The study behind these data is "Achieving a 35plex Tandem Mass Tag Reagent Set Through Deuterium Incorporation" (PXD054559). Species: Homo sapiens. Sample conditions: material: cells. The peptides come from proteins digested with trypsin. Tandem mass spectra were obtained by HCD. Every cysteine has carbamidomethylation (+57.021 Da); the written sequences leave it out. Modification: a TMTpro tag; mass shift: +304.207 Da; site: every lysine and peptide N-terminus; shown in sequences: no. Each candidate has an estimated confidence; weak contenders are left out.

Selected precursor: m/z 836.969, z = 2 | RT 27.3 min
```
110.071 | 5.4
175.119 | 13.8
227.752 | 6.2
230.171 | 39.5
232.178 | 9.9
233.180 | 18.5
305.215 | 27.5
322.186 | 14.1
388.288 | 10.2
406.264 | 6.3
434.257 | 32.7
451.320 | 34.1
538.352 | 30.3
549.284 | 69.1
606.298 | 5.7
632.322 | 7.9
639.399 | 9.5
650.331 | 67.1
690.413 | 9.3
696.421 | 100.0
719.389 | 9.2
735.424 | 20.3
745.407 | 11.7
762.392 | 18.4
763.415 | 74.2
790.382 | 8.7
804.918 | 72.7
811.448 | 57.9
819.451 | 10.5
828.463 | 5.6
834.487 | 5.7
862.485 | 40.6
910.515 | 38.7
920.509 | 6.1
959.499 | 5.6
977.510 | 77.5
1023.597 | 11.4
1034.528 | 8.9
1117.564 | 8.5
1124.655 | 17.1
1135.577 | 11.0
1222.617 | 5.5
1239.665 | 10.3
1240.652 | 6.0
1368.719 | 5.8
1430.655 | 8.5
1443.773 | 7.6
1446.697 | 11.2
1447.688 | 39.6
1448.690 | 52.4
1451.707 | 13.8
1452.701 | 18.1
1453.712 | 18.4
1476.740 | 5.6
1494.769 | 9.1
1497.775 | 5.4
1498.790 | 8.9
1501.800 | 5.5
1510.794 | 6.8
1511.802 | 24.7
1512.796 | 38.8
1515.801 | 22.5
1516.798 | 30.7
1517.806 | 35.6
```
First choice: EDTIVDGTSK, 99%
Elemental formula: C59[13C]14H123N13[15N]4O26
Theoretical neutral mass: 1671.9176 Da
Share of listed intensity explained: 55%
Bond coverage: 9 of 9
Protein match: Pseudouridylate synthase PUS7L (PUS7L, Q9H0K6)
Interpreted peaks: 696.421 y4 | 977.510 b6 | 763.415 b4 | 549.284 b2 | 650.331 b3 | 811.448 y5 | 862.485 b5 | 910.515 y6 | 451.320 y1 | 434.257 b1 | 538.352 y2 | 305.215 tag ion | 735.424 a4 | 1124.655 y8 | 745.407 b4-H2O | 1023.597 y7 | 1135.577 b8 | 1239.665 y9 | 639.399 y3 | 1034.528 b7 | 1117.564 b8-H2O | 632.322 b3-H2O | 406.264 a1 | 834.487 a5 | 959.499 b6-H2O | 1222.617 b9